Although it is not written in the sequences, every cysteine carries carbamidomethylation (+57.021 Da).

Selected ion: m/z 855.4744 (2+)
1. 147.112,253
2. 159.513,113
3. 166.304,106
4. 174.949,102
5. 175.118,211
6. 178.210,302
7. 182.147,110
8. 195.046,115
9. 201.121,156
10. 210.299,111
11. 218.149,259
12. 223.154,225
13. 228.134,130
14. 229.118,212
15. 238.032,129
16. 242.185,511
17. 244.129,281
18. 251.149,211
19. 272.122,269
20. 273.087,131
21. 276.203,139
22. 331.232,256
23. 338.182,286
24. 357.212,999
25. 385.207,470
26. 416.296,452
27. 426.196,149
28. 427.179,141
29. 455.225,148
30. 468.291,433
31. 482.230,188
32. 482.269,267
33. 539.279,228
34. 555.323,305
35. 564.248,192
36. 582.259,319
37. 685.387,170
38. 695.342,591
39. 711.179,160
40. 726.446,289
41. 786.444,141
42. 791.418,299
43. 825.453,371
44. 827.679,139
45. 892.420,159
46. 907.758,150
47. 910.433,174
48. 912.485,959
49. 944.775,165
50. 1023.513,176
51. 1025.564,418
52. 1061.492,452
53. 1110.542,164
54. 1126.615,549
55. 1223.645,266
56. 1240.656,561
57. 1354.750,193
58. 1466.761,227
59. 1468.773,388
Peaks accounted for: 147.112 -> y_1 +K, 218.149 -> y_2 +A, 331.232 -> y_3 +I, 468.291 -> y_4 +H, 555.323 -> y_5 +S, 825.453 -> y_8 +GNV, 912.485 -> y_9 +S, 1025.564 -> y_10 +I, 1126.615 -> y_11 +T, 1240.656 -> y_12 +N, 1468.773 -> y_14 +DI, 242.185 -> b_2 +LK, 357.212 -> b_3 +D, 685.387 -> b_6 +INT, 201.121 -> y_2-NH3, 223.154 -> int HI-CO, 228.134 -> int IN, 229.118 -> int DI, 244.129 -> int KD, 251.149 -> int HI, 338.182 -> int SHI
Suggested sequence: LKDINTISGNVSHIAK (confidence 0.99)
Mods: none
Chemical formula: C74H128N22O24
Calculated monoisotopic mass: 1708.9472 Da
Precursor mass error: -7.6 ppm
Backbone bonds with an ion: 12 of 15
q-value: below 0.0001
Source protein: Dihydroxy-acid dehydratase (ilvD, A5FEX8)
Location: 293-308
Organism: Flavobacterium johnsoniae
Measured neutral mass: 1708.934 Da
Residues the ladder does not order: L1-K2, G9-V11

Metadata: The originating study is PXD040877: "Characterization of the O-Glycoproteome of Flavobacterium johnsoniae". The analysed material came from Flavobacterium johnsoniae UW101. Conditions of this sample: strain: UW101; material: soluble fraction; extract: SDS-PAGE gel bands, trypsin digest. Digestion enzyme: trypsin. Data were collected on Orbitrap Fusion Lumos.